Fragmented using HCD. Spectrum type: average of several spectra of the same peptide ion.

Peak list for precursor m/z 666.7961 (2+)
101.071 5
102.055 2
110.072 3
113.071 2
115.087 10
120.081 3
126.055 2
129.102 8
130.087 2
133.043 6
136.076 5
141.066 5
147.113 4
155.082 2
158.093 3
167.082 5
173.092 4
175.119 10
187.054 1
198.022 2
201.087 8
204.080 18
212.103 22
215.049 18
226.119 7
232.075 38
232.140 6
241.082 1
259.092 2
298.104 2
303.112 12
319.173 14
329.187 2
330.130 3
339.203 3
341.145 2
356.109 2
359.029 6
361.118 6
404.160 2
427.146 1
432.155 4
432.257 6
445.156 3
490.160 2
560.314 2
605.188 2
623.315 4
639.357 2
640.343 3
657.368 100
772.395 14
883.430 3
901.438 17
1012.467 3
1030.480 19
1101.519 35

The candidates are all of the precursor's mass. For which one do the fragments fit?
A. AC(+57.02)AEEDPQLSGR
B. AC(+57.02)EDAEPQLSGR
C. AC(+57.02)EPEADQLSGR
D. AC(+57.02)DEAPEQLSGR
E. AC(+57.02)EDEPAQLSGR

Answer A: AC(+57.02)AEEDPQLSGR. The b and y ions that match come to 14 for A, 10 for B, 8 for C, 7 for D and 9 for E.

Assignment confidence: 0.99
Peak identities: imm Q (101.071), imm E (102.055), imm C(cam) (133.043), y1-NH3 (158.093), internal-AE-CO (173.092), y1 (175.119), internal-AE (201.087), a2 (204.080), internal-PQ (226.119), b2 (232.075), y2 (232.140), internal-EE-H2O (241.082), internal-EE (259.092), b3 (303.112), y3 (319.173), y6(2+) (329.187), internal-AEE (330.130), internal-PQL (339.203), internal-DPQ (341.145), internal-C(+57.02)AE (361.118), a4 (404.160), b4 (432.155), y4 (432.257), internal-AEED (445.156), internal-C(+57.02)AEE (490.160), y5 (560.314), y6-H2O (639.357), y6-NH3 (640.343), y6 (657.368), y7 (772.395), y8-H2O (883.430), y8 (901.438), y9-H2O (1012.467), y9 (1030.480), y10 (1101.519)